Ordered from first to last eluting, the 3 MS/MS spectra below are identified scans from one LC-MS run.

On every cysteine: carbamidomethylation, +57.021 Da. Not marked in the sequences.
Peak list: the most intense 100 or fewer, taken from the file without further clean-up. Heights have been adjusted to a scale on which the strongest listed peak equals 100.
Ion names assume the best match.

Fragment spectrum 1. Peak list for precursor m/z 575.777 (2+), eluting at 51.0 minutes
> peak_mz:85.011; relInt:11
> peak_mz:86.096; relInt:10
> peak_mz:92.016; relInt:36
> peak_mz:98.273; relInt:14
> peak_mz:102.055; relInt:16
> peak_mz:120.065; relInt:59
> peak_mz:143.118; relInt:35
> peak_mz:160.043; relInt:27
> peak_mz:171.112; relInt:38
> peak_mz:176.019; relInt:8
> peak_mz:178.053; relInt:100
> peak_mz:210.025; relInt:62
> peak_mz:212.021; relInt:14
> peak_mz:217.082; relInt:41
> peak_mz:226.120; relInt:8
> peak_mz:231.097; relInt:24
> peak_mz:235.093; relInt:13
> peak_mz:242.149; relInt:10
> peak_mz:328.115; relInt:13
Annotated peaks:
* 120.065 = y1
* 235.093 = y2
* 171.112 = b2
* 242.149 = b3
* 102.055 = y1-H2O
* 217.082 = y2-H2O
* 143.118 = a2
* 231.097 = int TE
* 86.096 = imm. L/I
Top candidate: VAATETITEDT, probability 0.90
Mods: none; Matched intensity: 46%; Organism: Drosophila melanogaster; Neutral mass: 1149.539 Da; Order not fixed by the main ion series: V1-A2, T4-E9

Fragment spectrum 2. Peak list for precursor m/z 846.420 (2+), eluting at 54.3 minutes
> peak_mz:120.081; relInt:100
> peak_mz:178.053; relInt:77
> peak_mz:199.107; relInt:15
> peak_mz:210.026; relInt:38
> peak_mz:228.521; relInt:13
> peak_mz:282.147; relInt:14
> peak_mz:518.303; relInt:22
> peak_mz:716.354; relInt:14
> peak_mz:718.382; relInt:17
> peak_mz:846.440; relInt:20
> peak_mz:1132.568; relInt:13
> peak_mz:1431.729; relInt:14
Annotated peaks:
* 518.303 = y4
* 718.382 = y6
* 1132.568 = y10
* 199.107 = int PT
* 120.081 = imm. F
Top candidate: [Acetyl]-AFPTTSAQQAETNRK, probability 0.90
Mods: acetylation on the N-terminus; Matched intensity: 47%; Organism: Drosophila melanogaster; Neutral mass: 1690.825 Da; Order not fixed by the main ion series: A1-T5, S6-Q9, A10-E11, T12-K15

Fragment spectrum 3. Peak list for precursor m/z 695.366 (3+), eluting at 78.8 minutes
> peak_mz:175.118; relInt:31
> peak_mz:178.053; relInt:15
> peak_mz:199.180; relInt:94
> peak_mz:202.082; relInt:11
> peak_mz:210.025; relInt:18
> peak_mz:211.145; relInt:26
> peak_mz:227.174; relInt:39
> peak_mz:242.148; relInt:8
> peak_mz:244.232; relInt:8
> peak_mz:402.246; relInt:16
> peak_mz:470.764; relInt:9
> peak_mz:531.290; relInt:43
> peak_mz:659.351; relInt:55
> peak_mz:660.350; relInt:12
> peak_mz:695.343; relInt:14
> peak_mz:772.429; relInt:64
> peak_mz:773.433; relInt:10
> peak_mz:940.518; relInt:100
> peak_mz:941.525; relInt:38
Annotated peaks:
* 175.118 = y1
* 402.246 = y3
* 531.290 = y4
* 659.351 = y5
* 772.429 = y6
* 940.518 = y8
* 470.764 = y8++
* 227.174 = b2
* 199.180 = a2
* 202.082 = int SN
* 211.145 = int PL
* 242.148 = int LQ
* 660.350 = y5 M+1
* 773.433 = y6 M+1
* 941.525 = y8 M+1
Top candidate: LLSSSPLMSNNPALQEQVR, probability 0.90
Mods: none; Matched intensity: 91%; Organism: Drosophila melanogaster; Neutral mass: 2083.076 Da; Order not fixed by the main ion series: S3-N11, P12-A13, Q17-V18

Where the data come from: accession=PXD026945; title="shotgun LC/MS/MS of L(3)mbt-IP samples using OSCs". The sample under study is from Drosophila melanogaster. Experimental condition: strain: ovarian somatic cells (OSC); material: nuclear extract; medium: Shields and Sang M3 insect medium with fly extract and FBS; extract: anti-L(3)mbt immunoprecipitate. Peptides were produced with trypsin as the protease. MS2 spectra: HCD, acquired on Q Exactive Plus.